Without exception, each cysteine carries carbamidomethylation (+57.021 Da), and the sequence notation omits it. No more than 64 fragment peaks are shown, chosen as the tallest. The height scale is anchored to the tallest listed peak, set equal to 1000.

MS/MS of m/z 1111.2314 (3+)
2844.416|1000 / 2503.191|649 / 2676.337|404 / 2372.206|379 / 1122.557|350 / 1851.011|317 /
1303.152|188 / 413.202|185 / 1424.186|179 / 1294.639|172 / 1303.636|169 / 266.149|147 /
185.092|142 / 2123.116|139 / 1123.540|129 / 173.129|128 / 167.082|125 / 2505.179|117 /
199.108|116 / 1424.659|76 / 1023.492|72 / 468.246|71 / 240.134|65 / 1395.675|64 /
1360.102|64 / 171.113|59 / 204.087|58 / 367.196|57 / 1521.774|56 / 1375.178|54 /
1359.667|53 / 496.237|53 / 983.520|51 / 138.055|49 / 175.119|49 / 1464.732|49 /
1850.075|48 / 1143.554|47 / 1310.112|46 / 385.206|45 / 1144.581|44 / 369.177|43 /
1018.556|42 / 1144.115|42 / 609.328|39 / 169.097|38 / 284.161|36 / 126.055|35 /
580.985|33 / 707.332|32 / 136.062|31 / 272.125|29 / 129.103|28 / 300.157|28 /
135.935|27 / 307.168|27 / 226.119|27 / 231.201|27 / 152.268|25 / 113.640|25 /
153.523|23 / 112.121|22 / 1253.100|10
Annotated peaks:
y1	175.119
y17	1851.011
y19 2+	1018.556
y20	2123.116
y24 2+	1303.152
y25	2676.337
y27	2844.416
y29 2+	1521.774
b26 2+	1294.639
y28-NH3 2+	1464.732
b3-H2O	272.125
b4-H2O	369.177
int PAA	240.134
int APP	266.149
int PTPA	367.196
Ranked matches:
- STTPTPAATMSYSANPFATATAPPRPTINQIR: fairly confident, 90%
Chemical formula: C145H231N41O47S
Calculated mass: 3330.6667 Da
Precursor error: +1.7 ppm
Matched intensity: 40%
Bond coverage: 9 of 31
Precursor neutral mass: 3330.672 Da
Order not shown by the fragments: S1-T3, P4-T5, P6-A7, T9-Y12, A14-N15, P16-P26, T27-I31

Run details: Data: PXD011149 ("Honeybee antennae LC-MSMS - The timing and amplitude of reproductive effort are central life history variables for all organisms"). Species sampled: Apis mellifera. Protein cleavage by trypsin. MS instrument: Q Exactive.